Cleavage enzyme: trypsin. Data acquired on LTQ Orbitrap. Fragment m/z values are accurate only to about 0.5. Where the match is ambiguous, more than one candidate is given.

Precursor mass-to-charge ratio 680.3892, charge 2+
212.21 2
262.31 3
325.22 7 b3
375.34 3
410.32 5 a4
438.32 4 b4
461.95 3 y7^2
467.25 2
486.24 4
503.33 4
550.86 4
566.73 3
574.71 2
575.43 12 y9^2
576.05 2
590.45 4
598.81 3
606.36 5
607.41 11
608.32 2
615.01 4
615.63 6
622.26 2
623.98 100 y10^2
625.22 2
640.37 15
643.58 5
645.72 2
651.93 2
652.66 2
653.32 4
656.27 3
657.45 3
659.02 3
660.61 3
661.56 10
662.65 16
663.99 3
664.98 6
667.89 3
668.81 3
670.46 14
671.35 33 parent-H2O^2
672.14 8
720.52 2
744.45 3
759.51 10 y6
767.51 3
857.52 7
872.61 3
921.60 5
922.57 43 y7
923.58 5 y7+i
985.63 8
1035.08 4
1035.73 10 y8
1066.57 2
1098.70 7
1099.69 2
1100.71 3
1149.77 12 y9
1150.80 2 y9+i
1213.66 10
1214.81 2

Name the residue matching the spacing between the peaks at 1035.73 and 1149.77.
Gap of 114.04 observed, consistent with residue mass 114.04 for asparagine (N).

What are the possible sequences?
IPNIYLHQIDK(+6)
ID confidence: 0.98

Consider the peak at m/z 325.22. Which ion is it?
The peak at m/z 325.22 comes from b3, that is, the first 3 residues (IPN), charge 1+.

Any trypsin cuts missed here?
Zero missed sites.

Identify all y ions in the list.
y6, y7, y8, y9 and y10.

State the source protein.
ER-retained PMA1-suppressing protein 1 (EPS1, P40557), residues 356 to 366.